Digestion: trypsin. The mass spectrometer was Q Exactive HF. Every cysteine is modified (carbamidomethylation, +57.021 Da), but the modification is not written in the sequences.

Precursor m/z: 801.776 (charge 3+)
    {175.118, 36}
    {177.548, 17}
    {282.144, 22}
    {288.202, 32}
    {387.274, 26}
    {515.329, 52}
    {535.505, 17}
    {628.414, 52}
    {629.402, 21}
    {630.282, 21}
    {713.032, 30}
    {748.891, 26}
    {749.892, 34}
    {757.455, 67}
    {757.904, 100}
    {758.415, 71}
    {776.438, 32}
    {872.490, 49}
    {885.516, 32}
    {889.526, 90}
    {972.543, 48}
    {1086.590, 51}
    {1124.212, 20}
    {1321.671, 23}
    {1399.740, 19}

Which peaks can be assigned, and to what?
175.118 [y1], 282.144 [int. PPS], 288.202 [y2], 387.274 [y3], 515.329 [y4], 628.414 [y5], 748.891 [y13-H2O^2+], 757.455 [y6], 757.904 [y13^2+], 776.438 [b7], 872.490 [b8-NH3], 885.516 [y7], 889.526 [b8], 972.543 [y8], 1086.590 [y9], 1399.740 [y12-H2O]

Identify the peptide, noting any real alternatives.
#1 QLNIHGLLPPSFNSQEIQVLR: almost certain

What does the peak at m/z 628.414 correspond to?
The ion at m/z 628.414 is y5, corresponding to the last 5 residues (IQVLR), charge 1+.

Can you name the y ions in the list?
y1, y2, y3, y4, y5, y6, y7, y8, y9 and y13.